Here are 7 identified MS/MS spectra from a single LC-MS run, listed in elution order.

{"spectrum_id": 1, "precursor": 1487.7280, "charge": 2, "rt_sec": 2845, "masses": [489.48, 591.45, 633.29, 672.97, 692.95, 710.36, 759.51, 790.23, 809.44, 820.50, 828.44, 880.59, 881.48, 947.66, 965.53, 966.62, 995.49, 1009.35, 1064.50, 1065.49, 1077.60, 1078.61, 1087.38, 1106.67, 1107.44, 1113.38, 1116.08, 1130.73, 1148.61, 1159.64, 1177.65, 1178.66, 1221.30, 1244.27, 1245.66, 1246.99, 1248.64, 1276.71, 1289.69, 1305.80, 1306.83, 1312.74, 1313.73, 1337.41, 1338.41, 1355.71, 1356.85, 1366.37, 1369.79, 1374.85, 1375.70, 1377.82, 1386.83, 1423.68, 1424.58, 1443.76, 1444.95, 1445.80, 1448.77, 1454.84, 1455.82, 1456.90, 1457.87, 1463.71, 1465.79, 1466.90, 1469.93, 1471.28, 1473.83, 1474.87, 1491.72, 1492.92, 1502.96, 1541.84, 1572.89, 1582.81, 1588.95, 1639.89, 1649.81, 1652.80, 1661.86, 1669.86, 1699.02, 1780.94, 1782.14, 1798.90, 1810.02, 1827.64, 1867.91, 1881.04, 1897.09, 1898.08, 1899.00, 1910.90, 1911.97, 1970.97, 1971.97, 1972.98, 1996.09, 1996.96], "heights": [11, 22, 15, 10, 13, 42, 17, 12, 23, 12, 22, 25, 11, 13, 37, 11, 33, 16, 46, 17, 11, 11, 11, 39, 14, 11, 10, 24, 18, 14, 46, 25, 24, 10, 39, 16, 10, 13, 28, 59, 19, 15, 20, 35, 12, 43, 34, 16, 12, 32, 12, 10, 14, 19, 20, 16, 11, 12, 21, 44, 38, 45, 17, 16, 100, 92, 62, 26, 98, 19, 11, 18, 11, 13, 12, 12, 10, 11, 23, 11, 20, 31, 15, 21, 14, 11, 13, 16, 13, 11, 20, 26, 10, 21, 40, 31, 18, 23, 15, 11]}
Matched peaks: {"828.44": "b7", "965.53": "b8", "966.62": "b8 13C", "1064.50": "b9", "1065.49": "b9 13C", "1130.73": "y21 2+", "1159.64": "b10-H2O", "1177.65": "b10", "1178.66": "b10 13C", "1289.69": "y12", "1305.80": "b11", "1306.83": "b11 13C", "1366.37": "b25 2+", "1386.83": "y13", "1473.83": "b13-H2O", "1474.87": "b13-H2O 13C", "1491.72": "b13", "1582.81": "y15", "1588.95": "b14", "1669.86": "y16", "1780.94": "y17-NH3", "1910.90": "y18"}
Ranking:
1. SSYYVDIHVIQSVPPSNVNRDDTGSPK	very high
PTMs: none
Monoisotopic mass: 2973.4468 Da
Error: -1.8 ppm
Intensity explained: 26%
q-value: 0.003

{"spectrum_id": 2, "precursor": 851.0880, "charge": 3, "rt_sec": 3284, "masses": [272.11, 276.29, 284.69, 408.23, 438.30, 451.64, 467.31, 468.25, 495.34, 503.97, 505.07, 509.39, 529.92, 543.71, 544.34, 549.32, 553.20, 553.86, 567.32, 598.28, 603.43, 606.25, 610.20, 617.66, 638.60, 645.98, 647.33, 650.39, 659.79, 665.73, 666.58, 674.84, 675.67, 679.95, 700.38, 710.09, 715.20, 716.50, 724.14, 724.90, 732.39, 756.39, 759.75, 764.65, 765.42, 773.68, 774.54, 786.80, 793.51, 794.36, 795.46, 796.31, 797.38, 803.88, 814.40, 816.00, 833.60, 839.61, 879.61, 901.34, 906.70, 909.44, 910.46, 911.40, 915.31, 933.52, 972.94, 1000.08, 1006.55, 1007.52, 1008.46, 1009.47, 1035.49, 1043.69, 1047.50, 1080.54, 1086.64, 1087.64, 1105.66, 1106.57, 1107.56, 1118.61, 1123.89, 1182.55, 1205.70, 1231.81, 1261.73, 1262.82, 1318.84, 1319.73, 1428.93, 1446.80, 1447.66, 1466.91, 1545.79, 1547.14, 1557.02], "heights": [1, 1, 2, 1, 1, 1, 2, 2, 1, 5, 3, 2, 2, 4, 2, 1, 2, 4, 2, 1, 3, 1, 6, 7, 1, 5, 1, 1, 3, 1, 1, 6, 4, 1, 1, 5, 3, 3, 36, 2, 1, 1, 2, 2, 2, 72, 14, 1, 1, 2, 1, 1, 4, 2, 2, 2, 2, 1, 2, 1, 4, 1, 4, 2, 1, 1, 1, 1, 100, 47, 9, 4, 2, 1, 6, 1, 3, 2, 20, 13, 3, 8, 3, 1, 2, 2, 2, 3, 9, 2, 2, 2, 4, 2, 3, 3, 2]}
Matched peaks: {"503.97": "y9 2+", "610.20": "y5", "617.66": "b11 2+", "645.98": "b12 2+", "659.79": "y13 2+", "724.14": "b14 2+", "773.68": "b15 2+", "879.61": "b17 2+", "1006.55": "y9", "1007.52": "y9 13C", "1086.64": "b10", "1105.66": "y10", "1106.57": "y10 13C", "1261.73": "y12", "1318.84": "y13", "1319.73": "y13 13C", "1545.79": "b15"}
Ranking:
1. TLDHPLHSGQFGGVVPDALTAMC[+57.0215]K	very high
PTMs: carbamidomethylation on C23
Monoisotopic mass: 2550.2359 Da
Error: +2.5 ppm
Intensity explained: 64%
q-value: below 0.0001

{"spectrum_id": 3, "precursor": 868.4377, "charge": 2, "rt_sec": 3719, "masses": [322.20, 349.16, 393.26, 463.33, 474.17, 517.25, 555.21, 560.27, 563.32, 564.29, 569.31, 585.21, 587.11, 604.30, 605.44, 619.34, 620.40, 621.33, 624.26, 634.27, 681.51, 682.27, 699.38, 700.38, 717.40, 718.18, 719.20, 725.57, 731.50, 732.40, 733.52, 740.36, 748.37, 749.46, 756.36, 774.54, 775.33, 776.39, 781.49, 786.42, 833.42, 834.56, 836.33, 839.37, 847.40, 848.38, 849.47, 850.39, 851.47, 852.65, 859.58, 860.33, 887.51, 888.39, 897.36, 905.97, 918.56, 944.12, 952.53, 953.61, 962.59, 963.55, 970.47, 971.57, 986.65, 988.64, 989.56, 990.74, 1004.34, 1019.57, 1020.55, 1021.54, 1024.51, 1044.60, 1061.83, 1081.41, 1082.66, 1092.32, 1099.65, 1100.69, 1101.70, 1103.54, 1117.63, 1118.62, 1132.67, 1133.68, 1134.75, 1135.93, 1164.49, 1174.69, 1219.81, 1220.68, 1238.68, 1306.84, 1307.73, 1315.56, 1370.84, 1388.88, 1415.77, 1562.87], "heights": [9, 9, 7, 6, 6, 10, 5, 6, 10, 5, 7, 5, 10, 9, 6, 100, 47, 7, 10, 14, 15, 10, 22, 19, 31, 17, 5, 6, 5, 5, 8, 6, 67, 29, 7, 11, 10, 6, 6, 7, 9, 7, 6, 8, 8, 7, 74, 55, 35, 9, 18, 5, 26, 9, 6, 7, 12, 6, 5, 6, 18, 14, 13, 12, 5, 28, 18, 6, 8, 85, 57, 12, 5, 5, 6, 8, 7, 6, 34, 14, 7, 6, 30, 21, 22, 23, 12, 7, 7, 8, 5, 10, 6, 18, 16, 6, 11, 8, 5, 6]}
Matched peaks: {"322.20": "y2", "393.26": "y3", "517.25": "b5", "604.30": "b6", "619.34": "y5", "620.40": "y5 13C", "699.38": "b7-H2O", "717.40": "b7", "748.37": "y6", "749.46": "y6 13C", "756.36": "b8-H2O", "774.54": "b8 or y14 2+", "849.47": "y7", "887.51": "b9", "888.39": "b9 13C", "962.59": "y8", "970.47": "b10-H2O", "988.64": "b10", "989.56": "b10 13C", "1019.57": "y9", "1020.55": "y9 13C", "1099.65": "b11-H2O", "1100.69": "b11-H2O 13C", "1117.63": "b11", "1118.62": "b11 13C", "1132.67": "y10", "1219.81": "y11", "1306.84": "y12", "1307.73": "y12 13C"}
Ranking:
1. GMLQSSLGLTEPEAFR	very high
PTMs: none
Monoisotopic mass: 1734.8611 Da
Error: -0.1 ppm
Intensity explained: 56%
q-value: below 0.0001

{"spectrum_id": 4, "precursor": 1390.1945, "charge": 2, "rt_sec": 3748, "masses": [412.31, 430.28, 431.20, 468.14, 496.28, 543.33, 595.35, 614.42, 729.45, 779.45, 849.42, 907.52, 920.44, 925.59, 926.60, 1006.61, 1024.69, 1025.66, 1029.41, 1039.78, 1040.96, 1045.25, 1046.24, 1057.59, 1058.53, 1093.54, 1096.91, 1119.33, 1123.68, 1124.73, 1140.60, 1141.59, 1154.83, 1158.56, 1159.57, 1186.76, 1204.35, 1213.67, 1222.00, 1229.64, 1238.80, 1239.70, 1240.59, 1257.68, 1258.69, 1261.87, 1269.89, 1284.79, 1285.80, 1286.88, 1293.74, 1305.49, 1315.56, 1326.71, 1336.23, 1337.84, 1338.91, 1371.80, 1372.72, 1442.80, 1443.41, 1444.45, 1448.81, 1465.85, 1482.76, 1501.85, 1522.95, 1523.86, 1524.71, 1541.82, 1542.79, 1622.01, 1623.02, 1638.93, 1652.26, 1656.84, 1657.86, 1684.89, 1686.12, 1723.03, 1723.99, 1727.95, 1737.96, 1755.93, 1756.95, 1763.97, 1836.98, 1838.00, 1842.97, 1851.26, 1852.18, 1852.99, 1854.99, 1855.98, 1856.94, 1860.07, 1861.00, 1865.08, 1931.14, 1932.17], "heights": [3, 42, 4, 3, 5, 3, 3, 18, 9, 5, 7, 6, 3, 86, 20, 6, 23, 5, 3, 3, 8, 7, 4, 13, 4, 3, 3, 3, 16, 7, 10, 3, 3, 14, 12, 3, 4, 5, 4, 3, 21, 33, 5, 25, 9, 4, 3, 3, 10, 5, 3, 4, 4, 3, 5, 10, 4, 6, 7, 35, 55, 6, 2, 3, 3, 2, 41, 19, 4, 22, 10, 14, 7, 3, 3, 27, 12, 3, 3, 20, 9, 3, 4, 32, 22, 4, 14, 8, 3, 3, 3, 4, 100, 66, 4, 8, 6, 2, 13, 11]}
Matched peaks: {"412.31": "y4-H2O", "430.28": "y4", "431.20": "y4 13C", "543.33": "y5", "614.42": "y6", "729.45": "y7", "849.42": "b8", "907.52": "y9-H2O", "920.44": "b9", "925.59": "y9", "926.60": "y9 13C", "1006.61": "y10-H2O", "1024.69": "y10", "1025.66": "y10 13C", "1057.59": "b10", "1058.53": "b10 13C", "1123.68": "y11", "1124.73": "y11 13C", "1140.60": "b11-H2O", "1154.83": "y22 2+", "1158.56": "b11", "1159.57": "b11 13C", "1204.35": "y23 2+", "1229.64": "a12", "1238.80": "y12", "1239.70": "b12-H2O", "1240.59": "b12-H2O 13C", "1257.68": "b12", "1258.69": "b12 13C", "1261.87": "y24 2+", "1337.84": "y13", "1338.91": "y13 13C", "1442.80": "b14", "1448.81": "y14-NH3", "1465.85": "y14", "1522.95": "y15", "1541.82": "b15", "1542.79": "b15 13C", "1622.01": "y16", "1623.02": "y16 13C", "1638.93": "b16-H2O", "1656.84": "b16", "1657.86": "b16 13C", "1723.03": "y17", "1723.99": "y17 13C", "1727.95": "a17", "1737.96": "b17-H2O", "1755.93": "b17", "1756.95": "b17 13C", "1836.98": "b18-H2O", "1842.97": "y18-NH3", "1854.99": "b18", "1855.98": "b18 13C", "1860.07": "y18", "1861.00": "y18 13C", "1931.14": "y19", "1932.17": "y19 13C"}
Ranking:
1. VASDVDFDAHTVGQVDVVPVDAIPADK	very high
PTMs: none
Monoisotopic mass: 2778.3712 Da
Error: +1.2 ppm
Intensity explained: 79%
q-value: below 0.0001

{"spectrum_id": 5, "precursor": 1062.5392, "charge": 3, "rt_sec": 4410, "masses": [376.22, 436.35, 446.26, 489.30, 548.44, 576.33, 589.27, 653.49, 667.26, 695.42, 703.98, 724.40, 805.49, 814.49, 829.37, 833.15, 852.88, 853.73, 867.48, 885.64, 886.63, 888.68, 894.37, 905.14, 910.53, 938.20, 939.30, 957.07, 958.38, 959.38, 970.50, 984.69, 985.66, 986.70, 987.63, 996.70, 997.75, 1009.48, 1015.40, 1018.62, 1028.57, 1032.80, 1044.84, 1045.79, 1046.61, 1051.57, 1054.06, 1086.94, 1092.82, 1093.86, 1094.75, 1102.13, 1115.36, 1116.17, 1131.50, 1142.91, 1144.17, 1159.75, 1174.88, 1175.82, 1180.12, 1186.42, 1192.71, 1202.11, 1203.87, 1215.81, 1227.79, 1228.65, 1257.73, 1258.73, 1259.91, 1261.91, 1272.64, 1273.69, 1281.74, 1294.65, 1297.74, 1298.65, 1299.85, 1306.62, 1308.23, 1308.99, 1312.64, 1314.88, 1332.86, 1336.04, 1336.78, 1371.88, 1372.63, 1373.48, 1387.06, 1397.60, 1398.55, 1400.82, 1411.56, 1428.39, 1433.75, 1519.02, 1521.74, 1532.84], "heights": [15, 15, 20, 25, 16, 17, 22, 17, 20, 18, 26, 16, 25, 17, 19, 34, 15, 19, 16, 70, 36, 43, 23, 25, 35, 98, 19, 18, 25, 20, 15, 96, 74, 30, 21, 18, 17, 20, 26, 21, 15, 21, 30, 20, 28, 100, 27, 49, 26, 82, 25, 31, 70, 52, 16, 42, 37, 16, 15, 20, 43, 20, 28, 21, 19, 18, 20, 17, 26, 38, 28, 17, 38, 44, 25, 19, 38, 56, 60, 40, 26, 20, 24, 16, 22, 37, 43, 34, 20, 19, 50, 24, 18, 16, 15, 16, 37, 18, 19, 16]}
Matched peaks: {"653.49": "y6", "724.40": "y7", "829.37": "b8", "910.53": "y8", "958.38": "b9", "1009.48": "y9", "1015.40": "b10", "1032.80": "b21 2+", "1272.64": "y25 2+", "1294.65": "b13-H2O", "1312.64": "b13", "1332.86": "y12", "1411.56": "b14", "1519.02": "y14"}
Ranking:
1. EALEEAGEEGPTVVANAADPLIVWAAQAAHR	high
PTMs: none
Monoisotopic mass: 3184.5789 Da
Error: +5.3 ppm
Intensity explained: 11%
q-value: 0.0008

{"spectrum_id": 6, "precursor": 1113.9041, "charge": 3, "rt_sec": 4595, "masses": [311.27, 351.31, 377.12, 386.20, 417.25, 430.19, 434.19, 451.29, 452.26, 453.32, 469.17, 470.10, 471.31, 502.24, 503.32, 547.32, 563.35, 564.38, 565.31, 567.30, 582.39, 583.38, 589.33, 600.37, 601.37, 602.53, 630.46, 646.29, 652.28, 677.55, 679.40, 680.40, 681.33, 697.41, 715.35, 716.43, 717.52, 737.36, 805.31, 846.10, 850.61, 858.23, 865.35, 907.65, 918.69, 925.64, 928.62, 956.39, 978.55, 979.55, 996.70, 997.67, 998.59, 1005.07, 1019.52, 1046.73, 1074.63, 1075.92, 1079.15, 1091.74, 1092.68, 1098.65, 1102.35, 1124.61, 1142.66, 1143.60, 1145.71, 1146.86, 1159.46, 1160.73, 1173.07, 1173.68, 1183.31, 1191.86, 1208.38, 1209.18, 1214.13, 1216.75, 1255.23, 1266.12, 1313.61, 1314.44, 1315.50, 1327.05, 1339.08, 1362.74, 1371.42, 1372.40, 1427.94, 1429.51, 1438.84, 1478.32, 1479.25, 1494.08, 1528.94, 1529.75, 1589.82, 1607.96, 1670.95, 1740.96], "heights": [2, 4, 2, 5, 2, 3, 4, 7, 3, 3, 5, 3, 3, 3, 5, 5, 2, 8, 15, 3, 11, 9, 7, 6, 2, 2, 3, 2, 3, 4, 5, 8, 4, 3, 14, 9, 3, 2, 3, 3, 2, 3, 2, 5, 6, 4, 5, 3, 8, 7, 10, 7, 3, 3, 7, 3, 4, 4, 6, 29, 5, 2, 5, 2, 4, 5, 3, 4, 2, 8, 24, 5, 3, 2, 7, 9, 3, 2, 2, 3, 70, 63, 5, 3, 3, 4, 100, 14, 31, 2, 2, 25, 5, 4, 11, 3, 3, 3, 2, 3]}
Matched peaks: {"386.20": "b4", "502.24": "y5", "582.39": "b6-H2O", "589.33": "y6", "600.37": "b6", "601.37": "b6 13C", "697.41": "b7-H2O", "715.35": "b7", "716.43": "b7 13C", "805.31": "y8", "978.55": "b10-H2O", "996.70": "b10", "997.67": "b10 13C", "1074.63": "y11", "1145.71": "y12", "1159.46": "b11", "1173.07": "y23 2+", "1216.75": "y13", "1313.61": "y26 2+"}
Ranking:
1. GNLTTIDPLAYPDMVNAVTHAAGVITDSGGLQK	high
PTMs: none
Monoisotopic mass: 3338.6817 Da
Error: +2.6 ppm
Intensity explained: 25%
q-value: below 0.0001

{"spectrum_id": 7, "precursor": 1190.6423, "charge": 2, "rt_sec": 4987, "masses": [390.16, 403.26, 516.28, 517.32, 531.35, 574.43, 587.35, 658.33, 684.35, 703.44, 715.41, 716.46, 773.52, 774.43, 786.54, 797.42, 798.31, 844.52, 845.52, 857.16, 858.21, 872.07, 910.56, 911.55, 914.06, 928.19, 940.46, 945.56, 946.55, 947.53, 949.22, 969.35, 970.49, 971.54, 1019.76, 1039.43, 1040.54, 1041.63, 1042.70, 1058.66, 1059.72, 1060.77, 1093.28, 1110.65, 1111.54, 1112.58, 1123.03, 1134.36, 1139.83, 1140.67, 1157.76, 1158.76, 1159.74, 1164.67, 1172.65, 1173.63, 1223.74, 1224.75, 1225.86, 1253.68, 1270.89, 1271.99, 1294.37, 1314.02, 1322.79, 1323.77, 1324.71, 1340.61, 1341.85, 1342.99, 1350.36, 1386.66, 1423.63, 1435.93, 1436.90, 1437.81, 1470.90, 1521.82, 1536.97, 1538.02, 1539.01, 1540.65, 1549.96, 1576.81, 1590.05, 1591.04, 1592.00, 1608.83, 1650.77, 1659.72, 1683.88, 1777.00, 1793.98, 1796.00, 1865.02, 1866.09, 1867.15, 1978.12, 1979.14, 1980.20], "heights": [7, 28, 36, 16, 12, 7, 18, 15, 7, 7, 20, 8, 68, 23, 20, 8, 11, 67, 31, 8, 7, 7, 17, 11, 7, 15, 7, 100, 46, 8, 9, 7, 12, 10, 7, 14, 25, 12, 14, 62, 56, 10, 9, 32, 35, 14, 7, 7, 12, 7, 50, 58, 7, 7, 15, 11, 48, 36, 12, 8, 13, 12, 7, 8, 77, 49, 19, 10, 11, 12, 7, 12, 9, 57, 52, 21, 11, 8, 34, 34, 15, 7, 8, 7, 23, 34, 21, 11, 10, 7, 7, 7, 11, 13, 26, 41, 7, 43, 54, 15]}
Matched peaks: {"403.26": "y3", "516.28": "y4", "517.32": "y4 13C", "587.35": "y5", "684.35": "b7", "773.52": "y7", "774.43": "y7 13C", "797.42": "b8", "844.52": "y8", "845.52": "y8 13C", "910.56": "b9", "911.55": "b9 13C", "945.56": "y9", "946.55": "y9 13C", "1058.66": "y10", "1110.65": "b11", "1139.83": "y11-H2O", "1157.76": "y11", "1223.74": "b12", "1224.75": "b12 13C", "1270.89": "y12", "1271.99": "y12 13C", "1322.79": "b13", "1323.77": "b13 13C", "1341.85": "y13", "1435.93": "b14", "1436.90": "b14 13C", "1470.90": "y14", "1536.97": "b15", "1538.02": "b15 13C", "1777.00": "b18-NH3", "1793.98": "b18", "1865.02": "b19", "1978.12": "b20", "1979.14": "b20 13C"}
Ranking:
1. [-17.0265]-QGTGLDELLEAIVLTADAALDLR	high
PTMs: cyclisation to pyroglutamate on the N-terminus
Monoisotopic mass: 2379.2533 Da
Error: +7.0 ppm
Intensity explained: 58%
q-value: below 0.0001

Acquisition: The biological material was derived from Cutibacterium granulosum DSM 20700. The peptides come from proteins digested with trypsin. Run on Orbitrap Fusion Lumos, fragmented with CID. Low-resolution MS/MS; allow 0.5 m/z on fragment masses.